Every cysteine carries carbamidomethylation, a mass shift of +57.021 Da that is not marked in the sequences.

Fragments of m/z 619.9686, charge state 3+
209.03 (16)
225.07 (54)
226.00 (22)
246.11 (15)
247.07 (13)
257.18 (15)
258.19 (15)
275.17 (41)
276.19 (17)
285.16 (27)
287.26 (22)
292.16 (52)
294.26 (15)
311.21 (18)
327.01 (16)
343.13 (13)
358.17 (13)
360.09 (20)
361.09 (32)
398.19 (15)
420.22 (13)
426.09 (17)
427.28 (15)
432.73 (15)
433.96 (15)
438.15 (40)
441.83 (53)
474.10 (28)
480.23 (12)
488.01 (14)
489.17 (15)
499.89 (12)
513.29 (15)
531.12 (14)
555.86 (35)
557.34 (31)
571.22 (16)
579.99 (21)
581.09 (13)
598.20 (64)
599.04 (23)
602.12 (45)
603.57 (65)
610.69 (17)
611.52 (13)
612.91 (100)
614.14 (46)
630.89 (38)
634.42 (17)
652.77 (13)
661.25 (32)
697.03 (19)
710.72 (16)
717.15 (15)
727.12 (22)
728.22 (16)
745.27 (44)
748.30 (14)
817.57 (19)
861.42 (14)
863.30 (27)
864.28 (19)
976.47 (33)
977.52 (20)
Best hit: HSGSNDFHIDNPVYKK
Probability correct: 0.99
Molecular formula: C82H120N24O26 | Precursor error: +1.8 ppm | Explained intensity: 49% | Backbone bonds with an ion: 10 of 15 | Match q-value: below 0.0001 | From protein: Protein DltD (dltD, P39578) | Taxon: Bacillus subtilis
Assigned peaks: {"225.07": "b2", "257.18": "y2-H2O", "275.17": "y2", "420.22": "y3-H2O", "432.73": "b8-H2O²⁺ or y7²⁺", "438.15": "y3", "441.83": "b8²⁺", "489.17": "b9-H2O²⁺ or y8²⁺", "555.86": "b10²⁺", "557.34": "y9²⁺", "598.20": "b6", "599.04": "b6 M+1", "612.91": "b11²⁺", "630.89": "y10²⁺", "634.42": "y5", "661.25": "b12²⁺", "710.72": "b13²⁺", "745.27": "b7", "748.30": "y6", "817.57": "y14²⁺", "863.30": "y7", "864.28": "y7 M+1", "976.47": "y8", "977.52": "y8 M+1"}

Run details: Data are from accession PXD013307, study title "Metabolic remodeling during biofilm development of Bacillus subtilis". The sample was taken from Bacillus subtilis subsp. subtilis NCIB 3610 = ATCC 6051 = DSM 10. Conditions of this sample: strain: NCIB 3610; material: pellicle biofilm cells; time: 32 h. Enzymatic digestion was performed using trypsin. Fragmentation used: HCD. Fragment m/z values are accurate only to about 0.5.